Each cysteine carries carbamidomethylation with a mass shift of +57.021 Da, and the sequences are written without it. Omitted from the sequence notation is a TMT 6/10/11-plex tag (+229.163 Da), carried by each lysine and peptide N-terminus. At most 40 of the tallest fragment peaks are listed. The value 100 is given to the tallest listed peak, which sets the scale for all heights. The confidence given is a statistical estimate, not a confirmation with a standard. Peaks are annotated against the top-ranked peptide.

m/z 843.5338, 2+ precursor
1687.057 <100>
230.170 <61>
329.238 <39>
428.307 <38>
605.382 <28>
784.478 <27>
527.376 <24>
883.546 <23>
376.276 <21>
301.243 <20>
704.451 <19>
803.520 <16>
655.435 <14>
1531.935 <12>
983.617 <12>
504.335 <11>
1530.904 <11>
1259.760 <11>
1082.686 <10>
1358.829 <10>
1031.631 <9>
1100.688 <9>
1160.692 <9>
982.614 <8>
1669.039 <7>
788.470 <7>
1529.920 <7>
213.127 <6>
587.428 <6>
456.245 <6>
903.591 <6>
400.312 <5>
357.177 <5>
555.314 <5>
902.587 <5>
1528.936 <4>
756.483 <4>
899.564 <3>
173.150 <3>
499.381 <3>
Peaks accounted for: 230.170 [whole tag], 301.243 [a1], 329.238 [b1], 357.177 [VQE internal], 376.276 [y1], 400.312 [a2], 428.307 [b2], 456.245 [VVQE internal], 499.381 [a3], 504.335 [y2], 527.376 [b3], 605.382 [y3], 655.435 [b4], 704.451 [y4], 756.483 [a5], 784.478 [b5], 803.520 [y5], 883.546 [b6], 902.587 [y6], 982.614 [b7], 1031.631 [y7]
Candidates, best first:
- VVVQEVVVTQK | secure, 99%
Error: +2.2 ppm
Backbone bonds with an ion: 10 of 10
Protein: Envoplakin (EVPL, Q92817)
Protein positions: 1370-1380
Species: Homo sapiens
Measured neutral mass: 1685.053 Da
Residues whose order the peaks leave open: none

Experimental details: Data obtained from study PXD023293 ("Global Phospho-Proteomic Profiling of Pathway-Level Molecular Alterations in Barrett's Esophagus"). The sample derives from Homo sapiens. Conditions of this sample: material: esophageal biopsy; multiplexed: Barrett's esophagus, paired adjacent normal and non-Barrett's control biopsies. Digested with trypsin. Mass spectrometer: Q Exactive HF-X. Fragment peaks have been charge-reduced to 1+ wherever their charge could be determined.